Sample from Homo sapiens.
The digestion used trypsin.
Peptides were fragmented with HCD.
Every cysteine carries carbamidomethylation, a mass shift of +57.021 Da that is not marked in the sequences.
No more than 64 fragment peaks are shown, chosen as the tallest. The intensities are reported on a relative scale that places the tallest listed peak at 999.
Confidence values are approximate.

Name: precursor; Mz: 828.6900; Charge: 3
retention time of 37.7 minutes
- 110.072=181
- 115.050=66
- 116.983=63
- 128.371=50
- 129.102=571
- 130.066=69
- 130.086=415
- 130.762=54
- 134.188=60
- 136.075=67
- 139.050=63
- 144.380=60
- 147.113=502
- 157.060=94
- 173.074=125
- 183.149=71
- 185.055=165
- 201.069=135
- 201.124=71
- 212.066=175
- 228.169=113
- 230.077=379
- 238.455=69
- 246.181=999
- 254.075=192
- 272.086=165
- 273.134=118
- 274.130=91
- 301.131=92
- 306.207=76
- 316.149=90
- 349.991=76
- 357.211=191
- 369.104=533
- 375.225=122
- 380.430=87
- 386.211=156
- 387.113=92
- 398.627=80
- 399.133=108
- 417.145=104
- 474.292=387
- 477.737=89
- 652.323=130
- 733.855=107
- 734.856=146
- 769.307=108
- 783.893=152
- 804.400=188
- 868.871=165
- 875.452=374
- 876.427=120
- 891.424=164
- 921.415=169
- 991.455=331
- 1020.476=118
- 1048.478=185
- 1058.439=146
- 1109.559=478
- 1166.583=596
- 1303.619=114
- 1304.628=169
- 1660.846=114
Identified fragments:
147.113,y1
246.181,y2
375.225,y3
474.292,y4
875.452,y8
1109.559,y10
1166.583,y11
652.323,y12++
733.855,y13++
891.424,y16++
129.102,y1-H2O
130.086,y1-NH3
228.169,y2-H2O
357.211,y3-H2O
273.134,internal YH-CO
301.131,internal YH
316.149,internal SEV
110.072,imm. H
136.075,imm. Y
Assignment: GASDN(+0.98)PCSEVYHGPHANSEVEVK, leaning, 80% / GASDNPCSEVYHGPHANSEVEVK picked at isotope +1, doubtful, 10%
From protein: Carboxypeptidase A4 (CPA4, Q9UI42)